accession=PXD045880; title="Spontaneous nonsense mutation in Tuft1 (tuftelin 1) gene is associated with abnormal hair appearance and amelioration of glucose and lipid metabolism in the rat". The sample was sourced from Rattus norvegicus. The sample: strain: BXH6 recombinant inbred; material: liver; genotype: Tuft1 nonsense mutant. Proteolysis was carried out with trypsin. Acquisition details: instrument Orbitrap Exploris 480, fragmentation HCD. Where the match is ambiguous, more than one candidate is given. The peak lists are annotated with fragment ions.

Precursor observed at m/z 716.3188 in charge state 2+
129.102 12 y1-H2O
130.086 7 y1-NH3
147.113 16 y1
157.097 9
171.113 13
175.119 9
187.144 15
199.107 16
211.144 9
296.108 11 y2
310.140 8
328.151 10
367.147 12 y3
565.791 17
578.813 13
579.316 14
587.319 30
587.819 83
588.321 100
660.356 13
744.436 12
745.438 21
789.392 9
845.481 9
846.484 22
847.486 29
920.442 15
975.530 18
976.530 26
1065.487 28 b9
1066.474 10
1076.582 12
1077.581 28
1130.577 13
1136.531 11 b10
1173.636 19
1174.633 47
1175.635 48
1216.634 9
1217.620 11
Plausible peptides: {"C[Methylthio]TGYRPIIDAC[Methylthio]K": 0.90}
Modifications: methylthio (MMTS) blocking on C1 and methylthio (MMTS) blocking on C11; Calculated mass: 1430.6179 Da; Matched intensity: 12%; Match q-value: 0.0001; Source protein: Aldehyde oxidase 1 (Aox1, Q9Z0U5); Organism: Rattus norvegicus; Neutral mass: 1430.623 Da; Residues the ladder does not order: C1-D9